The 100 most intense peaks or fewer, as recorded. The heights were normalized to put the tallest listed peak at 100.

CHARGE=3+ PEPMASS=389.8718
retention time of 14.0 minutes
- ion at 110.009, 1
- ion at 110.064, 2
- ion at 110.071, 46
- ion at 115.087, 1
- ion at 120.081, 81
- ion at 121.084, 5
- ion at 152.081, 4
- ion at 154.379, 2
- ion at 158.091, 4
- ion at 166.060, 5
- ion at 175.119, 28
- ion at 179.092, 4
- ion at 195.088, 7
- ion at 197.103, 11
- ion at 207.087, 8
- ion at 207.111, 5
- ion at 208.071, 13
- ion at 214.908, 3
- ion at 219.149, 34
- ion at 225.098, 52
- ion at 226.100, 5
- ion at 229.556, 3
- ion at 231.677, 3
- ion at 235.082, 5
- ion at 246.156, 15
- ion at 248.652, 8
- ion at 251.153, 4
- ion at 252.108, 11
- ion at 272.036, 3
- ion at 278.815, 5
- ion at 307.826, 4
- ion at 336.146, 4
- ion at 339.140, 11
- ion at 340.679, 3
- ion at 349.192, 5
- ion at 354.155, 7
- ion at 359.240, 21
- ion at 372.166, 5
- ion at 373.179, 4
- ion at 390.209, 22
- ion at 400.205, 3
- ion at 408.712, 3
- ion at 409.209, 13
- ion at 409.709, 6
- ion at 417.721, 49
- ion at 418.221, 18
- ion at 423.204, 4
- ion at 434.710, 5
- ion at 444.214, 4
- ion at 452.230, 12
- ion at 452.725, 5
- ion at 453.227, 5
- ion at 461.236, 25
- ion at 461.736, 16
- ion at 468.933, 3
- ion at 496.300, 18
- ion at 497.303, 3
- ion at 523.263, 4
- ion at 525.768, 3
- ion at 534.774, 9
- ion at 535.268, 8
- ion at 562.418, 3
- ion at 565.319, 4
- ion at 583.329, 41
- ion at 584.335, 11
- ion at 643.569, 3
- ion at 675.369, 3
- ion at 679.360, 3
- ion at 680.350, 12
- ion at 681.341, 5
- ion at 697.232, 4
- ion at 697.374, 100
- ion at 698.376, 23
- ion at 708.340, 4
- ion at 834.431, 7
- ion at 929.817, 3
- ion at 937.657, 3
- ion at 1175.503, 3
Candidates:
1. VFSHNSHLAR - 0.99
Modifications: none
Molecular formula: C51H78N18O14
Calculated monoisotopic mass: 1166.5945 Da
Error: -0.8 ppm
Residues whose order the peaks leave open: none
Assignments: 175.119 y1, 246.156 y2, 359.240 y3, 496.300 y4, 248.652 y4++, 583.329 y5, 697.374 y6, 349.192 y6++, 834.431 y7, 417.721 y7++, 278.815 y7+++, 461.236 y8++, 307.826 y8+++, 534.774 y9++, 158.091 y1-NH3, 565.319 y5-H2O, 679.360 y6-H2O, 680.350 y6-NH3, 340.679 y6-NH3++, 408.712 y7-H2O++, 409.209 y7-NH3++, 452.230 y8-H2O++, 525.768 y9-H2O++, 453.227 b4-H2O, 452.725 b8-H2O++, 219.149 a2, 197.103 int(SH-CO), 207.087 int(SH-H2O), 225.098 int(SH), 252.108 int(HN), 339.140 int(SHN), 354.155 int(FSH-H2O), 372.166 int(FSH), 110.071 imm H, 120.081 imm F, 121.084 imm F isotope, 226.100 int(SH) isotope, 409.709 y7-NH3++ isotope, 418.221 y7++ isotope, 461.736 y8++ isotope, 497.303 y4 isotope, 584.335 y5 isotope, 698.376 y6 isotope

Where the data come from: Experimental condition: run type: standard. Dissociation method: HCD. The peptides are synthetic standards.